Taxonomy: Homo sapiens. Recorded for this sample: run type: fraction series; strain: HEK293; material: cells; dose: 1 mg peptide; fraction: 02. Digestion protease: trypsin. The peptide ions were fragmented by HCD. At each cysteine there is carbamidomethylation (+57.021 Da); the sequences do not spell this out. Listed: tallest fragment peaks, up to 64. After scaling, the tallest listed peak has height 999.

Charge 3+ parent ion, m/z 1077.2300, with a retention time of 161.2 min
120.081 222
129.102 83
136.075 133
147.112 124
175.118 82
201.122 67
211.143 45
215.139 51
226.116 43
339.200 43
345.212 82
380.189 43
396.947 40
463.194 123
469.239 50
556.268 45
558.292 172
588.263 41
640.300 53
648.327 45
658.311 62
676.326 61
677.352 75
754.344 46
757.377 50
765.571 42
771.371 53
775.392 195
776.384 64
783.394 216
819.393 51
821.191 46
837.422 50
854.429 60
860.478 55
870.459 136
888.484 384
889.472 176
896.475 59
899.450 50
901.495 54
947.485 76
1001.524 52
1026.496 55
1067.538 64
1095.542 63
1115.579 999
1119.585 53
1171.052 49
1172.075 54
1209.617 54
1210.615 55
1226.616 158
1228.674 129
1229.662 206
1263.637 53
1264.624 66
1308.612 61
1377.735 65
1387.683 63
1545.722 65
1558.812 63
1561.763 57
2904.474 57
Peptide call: DVGFGSLVIPGGSVASNLATSALPAGNVFNAPTK selected as M+1 (prob. 0.80) / DVGFGSLVIPGGSVASN[+0.9840]LATSALPAGNVFNAPTK (prob. 0.05)
A deamidated peptide is hard to tell from a heavier isotope of the unmodified one.
Organism: Homo sapiens; Measured neutral mass: 3228.668 Da (M+1 peak)
Ions assigned for the leading candidate:
immonium F: 120.081
y1-H2O: 129.102
y1: 147.112
internal SL: 201.122
internal IP: 211.143
internal PAG: 226.116
internal LPAG: 339.200
y3: 345.212
internal PGGSVA: 469.239
y11 2+: 558.292
a7: 648.327
b7-H2O: 658.311
b7: 676.326
y6: 677.352
b8-H2O: 757.377
b8: 775.392
a9: 860.478
b9-H2O: 870.459
b9: 888.484
y9: 947.485
y11: 1115.579
y16: 1558.812